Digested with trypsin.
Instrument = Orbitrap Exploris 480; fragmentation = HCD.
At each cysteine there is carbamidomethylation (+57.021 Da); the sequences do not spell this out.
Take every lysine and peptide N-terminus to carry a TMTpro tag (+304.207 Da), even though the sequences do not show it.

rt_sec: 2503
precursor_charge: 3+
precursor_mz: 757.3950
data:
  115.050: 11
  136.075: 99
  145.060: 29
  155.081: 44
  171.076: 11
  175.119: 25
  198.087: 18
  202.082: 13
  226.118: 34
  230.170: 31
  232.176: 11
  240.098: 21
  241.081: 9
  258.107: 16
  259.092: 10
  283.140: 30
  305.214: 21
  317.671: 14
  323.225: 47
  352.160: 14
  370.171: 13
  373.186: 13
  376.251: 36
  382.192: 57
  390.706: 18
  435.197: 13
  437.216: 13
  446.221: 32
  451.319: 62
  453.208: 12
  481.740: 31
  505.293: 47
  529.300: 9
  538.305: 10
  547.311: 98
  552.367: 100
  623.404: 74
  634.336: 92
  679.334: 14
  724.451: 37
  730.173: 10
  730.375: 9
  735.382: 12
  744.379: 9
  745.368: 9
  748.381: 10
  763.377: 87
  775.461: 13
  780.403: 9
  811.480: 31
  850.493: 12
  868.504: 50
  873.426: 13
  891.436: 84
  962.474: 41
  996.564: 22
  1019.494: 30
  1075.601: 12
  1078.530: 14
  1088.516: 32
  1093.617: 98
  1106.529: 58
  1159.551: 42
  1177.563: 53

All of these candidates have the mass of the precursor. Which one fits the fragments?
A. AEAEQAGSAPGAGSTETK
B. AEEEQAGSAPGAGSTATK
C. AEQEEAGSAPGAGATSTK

Best fit: B
Matched b and y ions: 4 for A, 18 for B and 14 for C.

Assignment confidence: 99%
Fragment assignments: 552.367 y2; 547.311 y9^2; 1093.617 y9; 634.336 b3; 763.377 b4; 891.436 b5; 623.404 y3; 451.319 y1; 1106.529 b8; 1177.563 b9; 868.504 y6; 505.293 b2; 155.081 int. PG; 1159.551 b9-H2O; 962.474 b6; 724.451 y4; 376.251 b1; 226.118 int. APG; 1088.516 b8-H2O; 811.480 y5; 283.140 int. PGAG; 1019.494 b7; 145.060 int. GS; 996.564 y8; 240.098 int. EQ-H2O; 305.214 cleaved tag; 258.107 int. EQ; 1078.530 a8; 370.171 int. PGAGS; 873.426 b5-H2O; 735.382 a4; 850.493 y6-H2O; 1075.601 y9-H2O; 538.305 y9-H2O^2; 259.092 int. EE; 241.081 int. EE-H2O; 745.368 b4-H2O